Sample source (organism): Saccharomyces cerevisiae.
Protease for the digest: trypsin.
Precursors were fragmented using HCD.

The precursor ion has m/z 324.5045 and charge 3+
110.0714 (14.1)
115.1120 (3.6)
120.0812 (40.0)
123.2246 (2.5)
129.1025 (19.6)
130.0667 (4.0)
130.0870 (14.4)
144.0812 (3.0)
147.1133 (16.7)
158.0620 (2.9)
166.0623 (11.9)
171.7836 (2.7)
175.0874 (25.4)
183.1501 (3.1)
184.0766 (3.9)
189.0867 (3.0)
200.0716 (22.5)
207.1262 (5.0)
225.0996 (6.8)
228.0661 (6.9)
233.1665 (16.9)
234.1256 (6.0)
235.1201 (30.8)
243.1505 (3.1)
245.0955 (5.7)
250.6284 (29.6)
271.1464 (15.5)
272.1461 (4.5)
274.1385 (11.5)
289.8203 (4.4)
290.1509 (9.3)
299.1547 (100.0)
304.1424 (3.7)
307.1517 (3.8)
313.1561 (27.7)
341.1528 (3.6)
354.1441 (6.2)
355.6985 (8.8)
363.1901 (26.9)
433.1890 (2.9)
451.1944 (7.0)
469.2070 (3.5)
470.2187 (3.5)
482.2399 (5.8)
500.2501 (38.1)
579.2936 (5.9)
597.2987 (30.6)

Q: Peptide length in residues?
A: It has 8 residues.

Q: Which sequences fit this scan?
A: NFLPHSEK [99%]

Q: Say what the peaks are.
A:
299.1547	y5(2+)
120.0812	imm F
500.2501	y4
235.1201	internal PH
597.2987	y5
250.6284	y4(2+)
363.1901	y3
129.1025	y1-H2O
147.1133	y1
130.0870	y1-NH3
110.0714	imm H
290.1509	y5-H2O(2+)
355.6985	y6(2+)
451.1944	internal PHSE
225.0996	internal HS
354.1441	internal HSE
234.1256	a2
579.2936	y5-H2O
482.2399	y4-H2O
245.0955	b2-NH3
207.1262	internal PH-CO
130.0667	y2-NH3(2+)